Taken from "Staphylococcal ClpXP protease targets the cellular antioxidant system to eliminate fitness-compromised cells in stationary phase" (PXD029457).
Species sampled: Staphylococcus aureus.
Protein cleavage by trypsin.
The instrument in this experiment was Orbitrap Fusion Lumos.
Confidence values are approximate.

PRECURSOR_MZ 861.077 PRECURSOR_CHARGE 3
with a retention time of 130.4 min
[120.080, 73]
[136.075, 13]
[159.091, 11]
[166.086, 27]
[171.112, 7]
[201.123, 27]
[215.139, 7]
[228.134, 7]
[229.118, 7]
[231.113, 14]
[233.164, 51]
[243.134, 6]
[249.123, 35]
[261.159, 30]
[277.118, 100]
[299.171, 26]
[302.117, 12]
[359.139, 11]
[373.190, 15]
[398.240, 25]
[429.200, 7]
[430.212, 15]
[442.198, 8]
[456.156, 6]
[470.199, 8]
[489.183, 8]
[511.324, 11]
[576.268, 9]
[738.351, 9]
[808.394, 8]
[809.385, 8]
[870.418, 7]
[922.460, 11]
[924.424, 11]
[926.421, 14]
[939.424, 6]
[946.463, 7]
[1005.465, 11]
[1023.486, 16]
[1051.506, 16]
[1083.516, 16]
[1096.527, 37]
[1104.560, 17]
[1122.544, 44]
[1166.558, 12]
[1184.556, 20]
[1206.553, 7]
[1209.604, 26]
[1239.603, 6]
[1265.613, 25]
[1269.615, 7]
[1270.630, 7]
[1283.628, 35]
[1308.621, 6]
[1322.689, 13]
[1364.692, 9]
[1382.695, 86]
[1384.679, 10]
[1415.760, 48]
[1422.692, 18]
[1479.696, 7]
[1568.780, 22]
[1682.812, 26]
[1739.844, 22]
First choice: LFADELEGAHTVVWNGPM(ox)GVFEF
Match confidence: almost certain, 98%
Molecular formula: C120H169N27O35S
Intensity explained: 55%
Bonds covered: 12 of 22
Precursor neutral mass: 2580.209 Da
Ion assignments:
Imm-F	120.08
Imm-W	159.09
y1	166.09
int TV	201.12
int EL-CO	215.14
a2	233.16
int EL	243.13
b2	261.16
y2-H2O	277.12
int GPM(ox)	302.12
int GPM(ox)G	359.14
int ADEL	429.20
y3	442.20
b5	576.27
y14-H2O(2+)	809.39
b16(2+)	870.42
b9	946.46
b10	1083.52
b11-H2O	1166.56
b11	1184.56
b12-H2O	1265.61
b12	1283.63
b13-H2O	1364.69
b13	1382.70
b14	1568.78
b15	1682.81
b16	1739.84